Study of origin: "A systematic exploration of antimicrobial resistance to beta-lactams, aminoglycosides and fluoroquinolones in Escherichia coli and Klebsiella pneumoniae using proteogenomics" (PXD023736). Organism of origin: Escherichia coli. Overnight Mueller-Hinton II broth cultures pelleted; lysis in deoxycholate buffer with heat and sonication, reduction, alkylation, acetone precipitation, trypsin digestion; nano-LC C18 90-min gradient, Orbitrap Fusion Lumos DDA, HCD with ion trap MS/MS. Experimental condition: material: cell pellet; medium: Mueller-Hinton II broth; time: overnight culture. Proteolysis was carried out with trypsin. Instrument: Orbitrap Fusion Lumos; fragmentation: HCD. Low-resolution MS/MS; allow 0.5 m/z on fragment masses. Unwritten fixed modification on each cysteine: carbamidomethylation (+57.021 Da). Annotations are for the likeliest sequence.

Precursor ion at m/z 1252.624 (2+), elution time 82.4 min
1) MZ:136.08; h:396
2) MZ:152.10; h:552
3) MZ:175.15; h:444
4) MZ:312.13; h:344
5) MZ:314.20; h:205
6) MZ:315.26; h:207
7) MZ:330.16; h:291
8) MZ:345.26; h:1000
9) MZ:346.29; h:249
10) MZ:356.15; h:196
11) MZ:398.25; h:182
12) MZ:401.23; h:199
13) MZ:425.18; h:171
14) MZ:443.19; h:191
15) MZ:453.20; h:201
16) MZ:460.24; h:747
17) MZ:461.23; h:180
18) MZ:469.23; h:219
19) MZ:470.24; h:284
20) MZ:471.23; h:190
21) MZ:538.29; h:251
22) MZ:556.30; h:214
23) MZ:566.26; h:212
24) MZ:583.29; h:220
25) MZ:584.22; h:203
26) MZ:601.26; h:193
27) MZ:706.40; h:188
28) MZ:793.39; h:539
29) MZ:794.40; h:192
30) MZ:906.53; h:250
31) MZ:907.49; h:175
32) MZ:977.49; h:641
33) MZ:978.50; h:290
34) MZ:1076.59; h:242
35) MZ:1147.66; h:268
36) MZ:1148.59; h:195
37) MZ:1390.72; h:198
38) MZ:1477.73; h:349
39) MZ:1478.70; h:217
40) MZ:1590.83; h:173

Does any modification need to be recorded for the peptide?
No modifications to list.

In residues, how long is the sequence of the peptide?
Length: 25 residues.

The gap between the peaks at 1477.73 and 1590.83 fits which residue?
With a residue mass of 113.08, leucine or isoleucine (L/I) matches the gap of 113.10.

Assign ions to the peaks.
175.15 [y1], 345.26 [y3], 401.23 [b5], 443.19 [y4-NH3], 460.24 [y4], 461.23 [y4 13C], 470.24 [b6-H2O], 583.29 [b7-H2O], 601.26 [b7], 706.40 [y6], 793.39 [y7], 794.40 [y7 13C], 906.53 [y8], 907.49 [y8 13C], 977.49 [y9], 978.50 [y9 13C], 1076.59 [y10], 1147.66 [y11], 1148.59 [y11 13C], 1390.72 [y13], 1477.73 [y14], 1478.70 [y14 13C], 1590.83 [y15]

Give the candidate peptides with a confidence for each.
ASGANSILAELSNEAVALSMDDAVR
Match probability: 0.99
Other contenders: none close

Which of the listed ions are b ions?
b5 and b7.

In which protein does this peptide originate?
3-hydroxy-5-phosphonooxypentane-2,4-dione thiolase (lsrF, Q8XAZ1), residues 108 to 132.

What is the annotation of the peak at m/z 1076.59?
What appears at m/z 1076.59 is y10, namely the last 10 residues (VALSMDDAVR), charge 1+.